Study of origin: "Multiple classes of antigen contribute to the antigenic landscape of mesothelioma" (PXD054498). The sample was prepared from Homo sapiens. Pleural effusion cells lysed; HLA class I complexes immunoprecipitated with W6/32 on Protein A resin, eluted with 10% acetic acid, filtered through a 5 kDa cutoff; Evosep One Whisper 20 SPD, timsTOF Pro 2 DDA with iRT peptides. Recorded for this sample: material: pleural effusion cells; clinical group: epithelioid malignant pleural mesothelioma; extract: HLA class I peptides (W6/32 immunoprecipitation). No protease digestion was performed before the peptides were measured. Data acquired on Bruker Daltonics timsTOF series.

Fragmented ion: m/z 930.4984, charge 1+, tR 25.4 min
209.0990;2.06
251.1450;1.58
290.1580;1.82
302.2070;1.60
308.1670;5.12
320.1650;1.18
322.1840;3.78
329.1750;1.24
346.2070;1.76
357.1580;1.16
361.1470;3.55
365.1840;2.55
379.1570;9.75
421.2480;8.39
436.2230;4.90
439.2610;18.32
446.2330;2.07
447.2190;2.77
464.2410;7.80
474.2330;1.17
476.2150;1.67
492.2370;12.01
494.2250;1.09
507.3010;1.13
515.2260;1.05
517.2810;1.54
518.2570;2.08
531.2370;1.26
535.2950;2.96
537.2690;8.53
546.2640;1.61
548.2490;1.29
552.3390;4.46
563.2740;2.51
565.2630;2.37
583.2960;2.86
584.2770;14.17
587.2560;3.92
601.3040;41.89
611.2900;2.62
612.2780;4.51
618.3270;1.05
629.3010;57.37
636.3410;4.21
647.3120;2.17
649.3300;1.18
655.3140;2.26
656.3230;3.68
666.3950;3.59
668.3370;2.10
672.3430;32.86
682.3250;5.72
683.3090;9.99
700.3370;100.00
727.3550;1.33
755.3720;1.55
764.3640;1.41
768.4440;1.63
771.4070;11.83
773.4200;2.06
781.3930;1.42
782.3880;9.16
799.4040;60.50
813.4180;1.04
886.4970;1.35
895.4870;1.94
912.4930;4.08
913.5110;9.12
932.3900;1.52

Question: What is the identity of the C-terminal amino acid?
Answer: It is leucine or isoleucine (L/I).

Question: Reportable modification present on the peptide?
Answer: No modification to report.

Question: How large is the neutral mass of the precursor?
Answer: That works out to 929.491 Da: (m/z − 1.00728) × 1.

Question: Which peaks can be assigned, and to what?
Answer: {"302.2070": "y3", "439.2610": "y4", "552.3390": "y5", "666.3950": "y6", "379.1570": "b3", "492.2370": "b4", "629.3010": "b5", "700.3370": "b6", "799.4040": "b7", "421.2480": "y4-H2O", "474.2330": "b4-H2O", "611.2900": "b5-H2O", "612.2780": "b5-NH3", "682.3250": "b6-H2O", "683.3090": "b6-NH3", "781.3930": "b7-H2O", "782.3880": "b7-NH3", "464.2410": "a4", "601.3040": "a5", "672.3430": "a6", "771.4070": "a7", "912.4930": "p-H2O", "209.0990": "internal-HA", "251.1450": "internal-LH", "308.1670": "internal-HAV", "322.1840": "internal-LHA", "329.1750": "internal-TNL", "436.2230": "internal-NLHA"}

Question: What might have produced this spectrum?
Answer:
* YTNLHAVL (prob. 0.99)

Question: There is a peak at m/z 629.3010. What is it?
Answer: The ion b5 accounts for m/z 629.3010: the first 5 residues (YTNLH), charge 1+.

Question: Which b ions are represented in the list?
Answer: b3, b4, b5, b6 and b7.